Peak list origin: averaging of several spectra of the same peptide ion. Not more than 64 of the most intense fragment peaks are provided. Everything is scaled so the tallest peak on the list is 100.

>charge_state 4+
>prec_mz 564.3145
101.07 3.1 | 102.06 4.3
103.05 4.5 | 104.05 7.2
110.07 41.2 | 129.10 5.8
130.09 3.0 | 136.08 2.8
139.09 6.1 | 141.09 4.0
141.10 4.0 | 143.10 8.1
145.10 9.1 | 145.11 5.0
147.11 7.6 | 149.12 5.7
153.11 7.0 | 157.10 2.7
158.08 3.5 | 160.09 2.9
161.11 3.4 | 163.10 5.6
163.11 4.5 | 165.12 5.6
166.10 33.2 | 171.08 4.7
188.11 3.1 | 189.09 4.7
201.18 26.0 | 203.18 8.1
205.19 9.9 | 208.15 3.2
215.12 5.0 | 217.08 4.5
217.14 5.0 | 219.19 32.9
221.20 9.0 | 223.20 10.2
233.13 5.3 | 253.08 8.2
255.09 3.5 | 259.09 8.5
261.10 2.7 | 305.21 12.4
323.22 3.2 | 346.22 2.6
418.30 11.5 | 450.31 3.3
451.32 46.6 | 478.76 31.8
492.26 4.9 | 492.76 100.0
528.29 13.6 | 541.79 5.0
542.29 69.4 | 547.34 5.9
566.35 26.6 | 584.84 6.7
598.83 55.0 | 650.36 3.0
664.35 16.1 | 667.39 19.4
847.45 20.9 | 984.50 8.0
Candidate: (+304.21)-IEQGDHVIMFLTDK(+304.21)
Confidence: near certain, 99%
Competing matches: nothing close
Mods: an iTRAQ 8-plex tag on the N-terminus and an iTRAQ 8-plex tag on K14; Formula: C87[13C]14H164N24[15N]2O29S; Theoretical neutral mass: 2253.2289 Da; From protein: Trk system potassium uptake protein TrkA (trkA, P0AGI8); Location: 428-441
Ions assigned: 101.07 = imm. Q; 102.06 = imm. E; 104.05 = imm. M; 110.07 = imm. H; 189.09 = int(TD-CO); 217.08 = int(TD); 305.21 = intact tag; 418.30 = b1; 451.32 = y1; 492.76 = b6++; 542.29 = b7++; 547.34 = b2; 566.35 = y2; 598.83 = b8++; 664.35 = b9++; 667.39 = y3; 847.45 = b5; 984.50 = b6

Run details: Species: Escherichia coli. Tandem mass spectra were obtained by HCD.